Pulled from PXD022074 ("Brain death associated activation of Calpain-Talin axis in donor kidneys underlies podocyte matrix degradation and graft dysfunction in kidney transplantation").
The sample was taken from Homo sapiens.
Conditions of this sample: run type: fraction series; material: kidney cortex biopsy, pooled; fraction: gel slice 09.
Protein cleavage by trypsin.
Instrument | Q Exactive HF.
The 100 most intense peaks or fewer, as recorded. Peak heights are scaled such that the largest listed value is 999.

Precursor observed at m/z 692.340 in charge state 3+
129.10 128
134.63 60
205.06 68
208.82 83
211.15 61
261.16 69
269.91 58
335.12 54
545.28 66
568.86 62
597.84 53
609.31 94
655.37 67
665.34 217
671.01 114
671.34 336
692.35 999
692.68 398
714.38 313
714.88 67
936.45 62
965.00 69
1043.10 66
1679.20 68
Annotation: {"129.10": "y1-H2O", "205.06": "b2", "261.16": "y3", "545.28": "y10 2+", "609.31": "y12 2+", "671.01": "precursor-CH4SO 3+", "692.35": "precursor 3+", "692.68": "precursor 3+ M+1", "714.38": "y14 2+", "714.88": "y14 2+ M+1", "936.45": "b18 2+"}
Putative peptide: M[Oxidation]GGEEKPIGAGEEKQKEGGK 90%
Matched intensity: 65%
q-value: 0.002
Neutral mass: 2073.998 Da